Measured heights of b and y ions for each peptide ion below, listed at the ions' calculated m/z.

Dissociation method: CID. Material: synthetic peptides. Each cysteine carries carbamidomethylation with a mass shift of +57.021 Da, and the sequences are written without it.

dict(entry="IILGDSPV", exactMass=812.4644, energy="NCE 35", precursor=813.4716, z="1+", ms2={302.171: (50, "y3"), 340.259: (30, "b3"), 397.281: (30, "b4"), 417.198: (10, "y4"), 474.219: (70, "y5"), 512.308: (150, "b5"), 587.304: (999, "y6"), 599.340: (959, "b6"), 696.393: (200, "b7"), 700.388: (20, "y7")})

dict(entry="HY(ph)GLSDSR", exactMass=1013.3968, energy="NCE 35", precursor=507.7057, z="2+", ms2={175.119: (100, "y1"), 232.609: (10, "y4^2"), 262.151: (889, "y2"), 377.178: (10, "y3"), 381.096: (150, "b2"), 438.117: (20, "b3"), 464.210: (30, "y4"), 551.201: (40, "b4"), 577.294: (30, "y5"), 634.315: (150, "y6"), 638.233: (30, "b5"), 753.260: (999, "b6"), 840.292: (70, "b7"), 877.345: (150, "y7")})

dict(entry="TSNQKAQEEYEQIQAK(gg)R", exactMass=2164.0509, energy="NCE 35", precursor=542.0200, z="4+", ms2={175.119: (20, "y1"), 189.087: (80, "b2"), 209.132: (10, "y2^2"), 244.651: (30, "y3^2"), 308.680: (90, "y4^2"), 315.664: (10, "b6^2"), 329.517: (20, "y7^3"), 365.222: (160, "y5^2"), 379.693: (30, "b7^2"), 383.872: (10, "y8^3"), 417.257: (190, "y2"), 426.886: (30, "y9^3"), 429.251: (30, "y6^2"), 431.188: (50, "b4"), 444.215: (60, "b8^2"), 488.294: (749, "y3"), 493.773: (50, "y7^2"), 508.736: (140, "b9^2"), 512.586: (80, "y11^3"), 559.283: (70, "b5"), 575.304: (110, "y8^2"), 578.964: (50, "y13^3"), 590.267: (140, "b10^2"), 616.353: (999, "y4"), 621.650: (120, "y14^3"), 630.321: (70, "b6"), 639.826: (80, "y9^2"), 654.789: (420, "b11^2"), 659.664: (879, "y15^3"), 664.320: (40, "b16^3"), 688.675: (310, "y16^3"), 704.347: (130, "y10^2"), 718.818: (759, "b12^2"), 729.437: (150, "y5"), 758.379: (60, "b7"), 768.376: (20, "y11^2"), 775.360: (130, "b13^2"), 803.895: (20, "y12^2"), 839.389: (30, "b14^2"), 857.495: (20, "y6"), 867.942: (20, "y13^2"), 874.908: (10, "b15^2"), 887.422: (30, "b8"), 1016.464: (30, "b9"), 1179.528: (10, "b10")})

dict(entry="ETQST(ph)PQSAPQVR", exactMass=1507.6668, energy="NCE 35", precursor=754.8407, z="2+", ms2={274.187: (10, "y2"), 359.156: (20, "b3"), 402.246: (20, "y3"), 441.743: (30, "y8^2"), 446.188: (10, "b4"), 499.299: (999, "y4"), 570.336: (210, "y5"), 575.766: (50, "y10^2"), 639.796: (80, "y11^2"), 657.368: (140, "y6"), 690.319: (90, "y12^2"), 724.255: (50, "b6"), 785.426: (20, "y7"), 852.313: (30, "b7"), 882.479: (300, "y8"), 939.346: (30, "b8"), 1010.383: (70, "b9"), 1063.493: (70, "y9"), 1150.525: (90, "y10"), 1334.562: (20, "b12")})

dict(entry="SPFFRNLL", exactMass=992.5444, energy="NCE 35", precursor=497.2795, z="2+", ms2={185.092: (118, "b2"), 245.186: (129, "y2"), 332.160: (176, "b3"), 359.229: (24, "y3"), 375.190: (59, "b6^2"), 405.237: (740, "y6^2"), 431.732: (999, "b7^2"), 453.763: (670, "y7^2"), 479.229: (200, "b4"), 515.330: (247, "y4"), 635.330: (118, "b5"), 662.398: (494, "y5"), 749.373: (129, "b6"), 809.467: (529, "y6"), 862.457: (259, "b7")})

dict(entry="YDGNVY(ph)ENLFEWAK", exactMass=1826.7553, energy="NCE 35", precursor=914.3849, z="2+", ms2={404.229: (140, "y3"), 454.237: (20, "y7^2"), 533.272: (190, "y4"), 549.230: (110, "b5"), 640.273: (20, "y9^2"), 680.340: (360, "y5"), 689.808: (120, "y10^2"), 746.829: (60, "y11^2"), 775.340: (280, "y12^2"), 792.260: (100, "b6"), 793.424: (190, "y6"), 832.853: (80, "y13^2"), 907.467: (110, "y7"), 1035.346: (60, "b8"), 1036.510: (330, "y8"), 1148.430: (170, "b9"), 1279.539: (999, "y9"), 1295.498: (150, "b10"), 1378.608: (210, "y10"), 1424.541: (120, "b11"), 1492.651: (70, "y11"), 1549.672: (30, "y12"), 1610.620: (60, "b12"), 1664.699: (50, "y13"), 1681.657: (20, "b13")})

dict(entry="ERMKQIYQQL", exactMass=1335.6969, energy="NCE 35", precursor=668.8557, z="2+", ms2={260.160: (238, "y2"), 286.151: (95, "b2"), 337.176: (24, "b5^2"), 388.219: (119, "y3"), 417.191: (107, "b3"), 460.764: (95, "y7^2"), 475.250: (131, "b7^2"), 539.279: (119, "b8^2"), 545.286: (464, "b4"), 551.282: (238, "y4"), 603.308: (333, "b9^2"), 604.334: (606, "y9^2"), 673.345: (71, "b5"), 786.429: (999, "b6"), 792.425: (131, "y6"), 920.520: (119, "y7"), 949.492: (916, "b7"), 1051.560: (48, "y8"), 1077.551: (630, "b8")})

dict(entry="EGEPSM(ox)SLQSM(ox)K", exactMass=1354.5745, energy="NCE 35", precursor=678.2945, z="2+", ms2={294.148: (20, "y2"), 316.114: (20, "b3"), 381.180: (200, "y3"), 509.239: (110, "y4"), 520.741: (999, "y9^2"), 585.263: (40, "y10^2"), 613.773: (30, "y11^2"), 622.323: (40, "y5"), 647.234: (90, "b6"), 709.355: (160, "y6"), 847.350: (20, "b8"), 856.390: (50, "y7"), 943.422: (30, "y8"), 975.409: (100, "b9"), 1040.475: (160, "y9"), 1209.476: (20, "b11")})

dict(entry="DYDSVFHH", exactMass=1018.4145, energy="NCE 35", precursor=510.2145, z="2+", ms2={156.077: (70, "y1"), 279.098: (330, "b2"), 293.136: (60, "y2"), 313.656: (30, "y5^2"), 371.169: (320, "y6^2"), 394.124: (240, "b3"), 432.680: (10, "b7^2"), 440.204: (480, "y3"), 452.701: (280, "y7^2"), 481.157: (130, "b4"), 539.273: (190, "y4"), 580.225: (50, "b5"), 626.305: (519, "y5"), 727.293: (20, "b6"), 741.331: (999, "y6"), 864.352: (110, "b7")})

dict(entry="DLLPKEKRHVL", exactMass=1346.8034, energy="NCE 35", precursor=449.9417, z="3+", ms2={229.118: (180, "b2"), 326.716: (140, "y5^2"), 342.202: (30, "b3"), 439.255: (20, "b4"), 455.285: (20, "y7^2"), 503.811: (719, "y8^2"), 559.327: (40, "b9^2"), 560.353: (999, "y9^2"), 608.862: (40, "b10^2"), 616.896: (20, "y10^2"), 696.393: (50, "b6"), 781.468: (10, "y6")})

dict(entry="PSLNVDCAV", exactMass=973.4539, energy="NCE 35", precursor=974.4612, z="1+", ms2={298.176: (20, "b3"), 349.154: (50, "y3"), 412.219: (250, "b4"), 464.181: (40, "y4"), 511.287: (569, "b5"), 563.249: (150, "y5"), 626.314: (999, "b6"), 677.292: (120, "y6"), 786.345: (270, "b7"), 790.376: (110, "y7"), 857.382: (619, "b8"), 877.408: (20, "y8")})

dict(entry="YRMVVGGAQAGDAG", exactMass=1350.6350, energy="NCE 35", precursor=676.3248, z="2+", ms2={262.103: (20, "y3"), 319.125: (40, "y4"), 320.172: (70, "b2"), 382.200: (10, "b7^2"), 390.162: (170, "y5"), 417.718: (10, "b8^2"), 451.212: (40, "b3"), 481.747: (60, "b9^2"), 517.266: (90, "b10^2"), 518.221: (210, "y6"), 545.777: (90, "b11^2"), 550.281: (460, "b4"), 589.258: (390, "y7"), 594.793: (190, "y13^2"), 603.290: (739, "b12^2"), 638.809: (999, "b13^2"), 646.279: (130, "y8"), 649.349: (959, "b5"), 703.301: (430, "y9"), 706.370: (190, "b6"), 763.392: (120, "b7"), 802.369: (320, "y10"), 834.429: (320, "b8"), 901.437: (60, "y11"), 962.488: (440, "b9"), 1032.478: (110, "y12"), 1033.525: (360, "b10"), 1090.546: (100, "b11"), 1188.579: (20, "y13"), 1205.573: (50, "b12")})

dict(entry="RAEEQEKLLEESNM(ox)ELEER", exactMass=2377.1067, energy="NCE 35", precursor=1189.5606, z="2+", ms2={433.204: (110, "y3"), 546.288: (130, "y4"), 675.331: (140, "y5"), 822.366: (100, "y6"), 852.399: (60, "b14^2"), 871.427: (60, "b7"), 936.409: (370, "y7"), 973.462: (10, "b16^2"), 984.511: (260, "b8"), 1011.470: (20, "y16^2"), 1023.441: (809, "y8"), 1075.992: (30, "y17^2"), 1097.595: (310, "b9"), 1102.505: (10, "b18^2"), 1111.510: (10, "y18^2"), 1152.484: (749, "y9"), 1226.638: (260, "b10"), 1281.526: (999, "y10"), 1355.680: (180, "b11"), 1394.610: (659, "y11"), 1442.712: (60, "b12"), 1507.694: (290, "y12"), 1556.755: (50, "b13"), 1703.791: (70, "b14"), 1832.833: (60, "b15"), 1945.917: (150, "b16")})